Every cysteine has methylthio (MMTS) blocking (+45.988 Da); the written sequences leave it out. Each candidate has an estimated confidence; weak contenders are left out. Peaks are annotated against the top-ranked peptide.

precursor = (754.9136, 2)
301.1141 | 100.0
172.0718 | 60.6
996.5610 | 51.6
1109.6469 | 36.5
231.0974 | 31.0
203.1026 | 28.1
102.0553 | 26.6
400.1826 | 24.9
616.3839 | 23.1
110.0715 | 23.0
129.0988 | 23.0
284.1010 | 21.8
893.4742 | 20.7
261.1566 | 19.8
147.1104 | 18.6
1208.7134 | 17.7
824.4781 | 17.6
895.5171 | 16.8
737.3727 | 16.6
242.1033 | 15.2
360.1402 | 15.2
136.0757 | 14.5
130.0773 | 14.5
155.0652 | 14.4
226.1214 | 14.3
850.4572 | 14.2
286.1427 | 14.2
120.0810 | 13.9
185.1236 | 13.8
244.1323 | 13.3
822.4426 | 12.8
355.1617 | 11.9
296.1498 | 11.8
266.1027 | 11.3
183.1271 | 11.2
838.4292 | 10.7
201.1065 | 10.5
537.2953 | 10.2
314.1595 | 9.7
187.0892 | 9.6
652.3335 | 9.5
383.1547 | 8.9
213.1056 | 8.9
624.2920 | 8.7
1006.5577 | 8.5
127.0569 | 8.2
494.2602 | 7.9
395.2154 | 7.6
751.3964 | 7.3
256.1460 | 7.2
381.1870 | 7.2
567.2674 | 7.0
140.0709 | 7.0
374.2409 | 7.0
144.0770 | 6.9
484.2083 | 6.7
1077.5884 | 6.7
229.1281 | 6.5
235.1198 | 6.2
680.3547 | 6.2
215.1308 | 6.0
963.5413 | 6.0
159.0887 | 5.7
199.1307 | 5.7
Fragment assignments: y(1) +K 147.1104; y(5) 616.3839; y(7) +AH 824.4781; y(8) +A 895.5171; y(9) +T 996.5610; y(10) +I 1109.6469; y(11) +V 1208.7134; b(2) +NG 172.0718; b(3) +E 301.1141; b(4) +V 400.1826; b(4)-NH3 383.1547; a(2) 144.0770; int TAAH 381.1870; immonium E 102.0553; immonium H 110.0715
Sequence: NGEVITAAHWGILK, 99%
Mods: none; Elemental formula: C69H109N19O19; Calculated monoisotopic mass: 1507.8147 Da; Precursor mass error: -1.4 ppm; Explained intensity: 43%; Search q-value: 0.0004; Residues whose order the peaks leave open: N1-G2, A8-H9, W10-L13

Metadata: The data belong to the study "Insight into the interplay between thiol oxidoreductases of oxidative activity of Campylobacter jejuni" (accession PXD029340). The specimen is from Campylobacter jejuni subsp. jejuni 81116. Experimental condition: strain: 81116; genome: CP000814; material: cells; extract: periplasmic proteins (osmotic shock, TCA precipitation); medium: BHI with 5% fetal bovine serum; time: 16-18 h; setting: microaerobic, 37 °C. Proteins were cut into peptides with trypsin. Acquisition instrument: Q Exactive.